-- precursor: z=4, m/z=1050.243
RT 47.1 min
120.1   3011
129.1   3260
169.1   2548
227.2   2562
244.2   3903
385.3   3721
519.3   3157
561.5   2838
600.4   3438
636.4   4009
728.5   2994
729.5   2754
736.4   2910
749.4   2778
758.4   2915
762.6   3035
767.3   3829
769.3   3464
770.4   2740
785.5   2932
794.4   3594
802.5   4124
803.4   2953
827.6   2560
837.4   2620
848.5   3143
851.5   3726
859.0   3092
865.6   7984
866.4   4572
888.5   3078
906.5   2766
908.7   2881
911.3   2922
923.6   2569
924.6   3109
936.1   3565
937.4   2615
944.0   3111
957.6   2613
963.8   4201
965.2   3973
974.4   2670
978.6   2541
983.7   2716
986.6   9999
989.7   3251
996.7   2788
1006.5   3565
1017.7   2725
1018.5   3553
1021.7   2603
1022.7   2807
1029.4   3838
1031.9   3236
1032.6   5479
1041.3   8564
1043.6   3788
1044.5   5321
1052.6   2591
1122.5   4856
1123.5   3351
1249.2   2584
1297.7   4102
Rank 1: SNTQGPAYSHLTEFAPPPTPM(+15.99)VDHLVASNPFEDDFGAPK [high, 90%]
Mods: oxidation on M21; Explained intensity: 25%; Cleavages seen: 9 of 38; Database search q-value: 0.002; Neutral mass: 4196.943 Da; Order not fixed by the main ion series: S1-S9, L11-F14, P17-N29, P30-E32, F35-A37, P38-K39
Peak annotations:
ion	m/z
immonium F	120.1
y1-H2O	129.1
y2-NH3	227.2
y2	244.2
y5	519.3
y7	749.4
b14 2+	767.3
b16 2+	851.5
y24 3+	865.6
b9	906.5
b10	1043.6
y10	1122.5
y10 13C	1123.5
y23 2+	1249.2
y24 2+	1297.7

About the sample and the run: The sample: run type: standard; material: synthetic tryptic peptide pool. Setup: Orbitrap Fusion ETD, HCD. The fragment scans are low resolution (about ±0.5 m/z). The sample consists of synthetic peptides.